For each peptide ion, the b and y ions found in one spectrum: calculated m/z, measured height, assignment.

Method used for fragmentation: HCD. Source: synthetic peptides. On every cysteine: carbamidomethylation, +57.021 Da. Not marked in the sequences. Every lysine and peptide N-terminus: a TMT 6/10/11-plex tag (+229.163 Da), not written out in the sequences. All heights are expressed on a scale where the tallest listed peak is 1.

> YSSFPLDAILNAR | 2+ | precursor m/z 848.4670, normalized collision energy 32
175.119 0.22 = y1
246.156 0.06 = y2
360.199 0.05 = y3
393.234 0.40 = b1
473.283 0.05 = y4
480.266 0.20 = b2
567.298 0.28 = b3
586.367 0.03 = y5
657.404 1.00 = y6
714.366 0.54 = b4
772.431 0.06 = y7
811.419 0.02 = b5
885.515 0.03 = y8
924.503 0.06 = b6
982.568 0.47 = y9
1039.530 0.51 = b7
1110.567 0.17 = b8
1129.636 0.10 = y10
1216.668 0.11 = y11
1223.651 0.10 = b9
1303.700 0.26 = y12
1336.735 0.05 = b10
1450.778 0.02 = b11
1521.815 0.05 = b12

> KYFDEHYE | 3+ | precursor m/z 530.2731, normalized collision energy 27
148.060 0.02 = y1
311.124 0.23 = y2
448.183 0.03 = y3
506.797 0.48 = b4++
571.318 0.62 = b5++
577.225 0.09 = y4
639.848 1.00 = b6++
721.379 0.02 = b7++
1141.629 0.04 = b5

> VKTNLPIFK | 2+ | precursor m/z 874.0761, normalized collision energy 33
329.239 0.28 = b1
376.276 0.83 = y1
451.297 0.04 = b4++
507.839 0.17 = b5++
523.344 0.62 = y2
556.366 0.04 = b6++
612.908 0.23 = b7++
686.497 0.29 = b2
709.960 0.51 = y8++
733.481 1.00 = y4
787.544 0.12 = b3
846.565 0.20 = y5
901.587 0.36 = b4
960.608 0.11 = y6
1014.671 0.72 = b5
1061.656 0.19 = y7
1111.724 0.05 = b6
1224.808 0.25 = b7
1371.876 0.16 = b8
1418.914 0.16 = y8

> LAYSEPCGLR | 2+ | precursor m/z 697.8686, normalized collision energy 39
175.119 0.74 = y1
288.203 0.05 = y2
343.254 0.67 = b1
345.224 0.26 = y3
414.291 0.50 = b2
505.255 0.02 = y4
577.355 0.31 = b3
602.308 1.00 = y5
664.387 0.29 = b4
731.350 0.04 = y6
793.429 0.60 = b5
818.383 0.14 = y7
890.482 0.02 = b6
981.446 0.16 = y8
1052.483 0.32 = y9
1107.534 0.09 = b8

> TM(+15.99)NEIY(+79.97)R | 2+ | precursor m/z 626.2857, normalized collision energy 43
175.119 1.00 = y1
331.218 0.33 = b1
418.149 0.18 = y2
531.233 0.38 = y3
592.296 0.08 = b3
660.275 0.05 = y4
721.339 0.13 = b4
774.318 0.18 = y5
834.423 0.05 = b5

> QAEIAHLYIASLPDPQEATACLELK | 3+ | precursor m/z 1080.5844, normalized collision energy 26
376.276 0.26 = y1
440.248 0.21 = b6++
489.360 0.11 = y2
496.790 0.47 = b7++
578.322 0.58 = b8++
618.402 0.11 = y3
634.864 0.74 = b9++
670.382 1.00 = b10++
671.393 0.21 = b4
713.898 0.79 = b11++
742.430 0.11 = b5
744.900 0.42 = y11++
770.440 0.16 = b12++
850.940 0.84 = y13++
876.480 0.42 = b14++
879.489 0.05 = b6
891.517 0.21 = y5
907.482 0.16 = y14++
962.554 0.11 = y6
989.036 0.05 = b16++
992.573 0.11 = b7
1053.557 0.11 = b17++
1063.602 0.21 = y7
1089.076 0.11 = b18++
1134.639 0.16 = y8
1139.599 0.05 = b19++
1263.682 0.11 = y9
1339.757 0.11 = b10
1488.793 0.21 = y11
1539.873 0.11 = b12
1700.873 0.53 = y13

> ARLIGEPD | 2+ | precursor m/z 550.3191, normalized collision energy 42
134.045 0.04 = y1
231.098 1.00 = y2
301.207 0.07 = b1
342.242 0.02 = b4++
370.753 0.10 = b5++
435.274 0.29 = b6++
457.308 0.06 = b2
483.800 0.07 = b7++
570.393 0.02 = b3
683.477 0.03 = b4
740.498 0.06 = b5
869.541 0.10 = b6

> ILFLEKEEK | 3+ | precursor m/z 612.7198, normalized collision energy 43
343.254 1.00 = b1
376.276 0.43 = y1
456.338 0.69 = b2
496.313 0.22 = y4++
505.318 0.30 = y2
560.834 0.11 = y5++
601.899 0.04 = b6++
603.407 0.41 = b3
617.376 0.19 = y6++
634.361 0.28 = y3
666.421 0.07 = b7++
690.911 0.20 = y7++
716.491 0.18 = b4
730.942 0.07 = b8++
747.453 0.28 = y8++
845.533 0.16 = b5
991.619 0.06 = y4
1120.661 0.04 = y5
1233.745 0.04 = y6
1380.814 0.02 = y7

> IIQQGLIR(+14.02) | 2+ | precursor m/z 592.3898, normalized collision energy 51
189.135 1.00 = y1
302.219 0.07 = y2
343.254 0.92 = b1
415.303 0.02 = y3
456.338 0.52 = b2
472.324 0.04 = y4
584.397 0.29 = b3
600.383 0.02 = y5
712.456 0.10 = b4
728.441 0.02 = y6
769.477 0.12 = b5
841.525 0.03 = y7

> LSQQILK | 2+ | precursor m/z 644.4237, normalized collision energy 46
343.254 0.90 = b1
376.276 0.98 = y1
430.286 0.66 = b2
489.360 0.70 = y2
558.345 0.77 = b3
602.444 0.27 = y3
686.403 1.00 = b4
730.502 0.09 = y4
799.488 0.20 = b5
858.561 0.03 = y5
912.572 0.06 = b6
945.593 0.08 = y6

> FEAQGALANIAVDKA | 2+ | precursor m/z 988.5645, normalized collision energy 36
377.239 0.25 = b1
447.313 1.00 = y2
506.281 0.47 = b2
562.340 0.28 = y3
577.318 0.27 = b3
661.408 0.21 = y4
705.377 0.27 = b4
732.445 0.27 = y5
762.398 0.21 = b5
833.435 0.33 = b6
845.529 0.07 = y6
946.520 0.19 = b7
959.572 0.10 = y7
1017.557 0.10 = b8
1030.609 0.09 = y8
1131.600 0.12 = b9
1143.693 0.04 = y9
1244.684 0.05 = b10
1271.752 0.03 = y11

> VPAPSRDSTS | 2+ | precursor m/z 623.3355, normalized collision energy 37
207.098 0.01 = y2
329.239 0.36 = b1
426.291 0.01 = b2
476.774 0.05 = b7++
497.328 0.10 = b3
520.290 0.01 = b8++
570.814 0.02 = b9++
681.413 0.02 = b5
749.342 0.09 = y7
917.432 1.00 = y9

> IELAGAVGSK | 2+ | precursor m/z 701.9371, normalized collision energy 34
343.254 0.63 = b1
376.276 0.27 = y1
463.308 0.18 = y2
472.297 1.00 = b2
520.329 0.80 = y3
585.381 0.69 = b3
619.398 0.46 = y4
656.418 0.64 = b4
690.435 0.18 = y5
713.440 0.31 = b5
747.456 0.80 = y6
784.477 0.50 = b6
818.493 0.62 = y7
883.545 0.38 = b7
931.577 0.37 = y8
940.567 0.08 = b8
1027.599 0.07 = b9
1060.620 0.51 = y9

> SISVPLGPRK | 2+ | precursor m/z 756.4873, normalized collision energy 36
317.202 0.47 = b1
376.276 0.54 = y1
430.286 0.32 = b2
448.798 0.16 = y6++
498.332 0.05 = y7++
517.318 0.73 = b3
541.848 0.04 = y8++
568.853 0.09 = b9++
598.390 0.24 = y9++
616.387 0.57 = b4
629.430 0.06 = y3
686.451 0.09 = y4
713.440 0.03 = b5
799.535 0.05 = y5
826.524 0.09 = b6
883.545 0.07 = b7
896.588 1.00 = y6
995.656 0.15 = y7
1082.688 0.42 = y8
1136.699 0.07 = b9
1195.772 0.24 = y9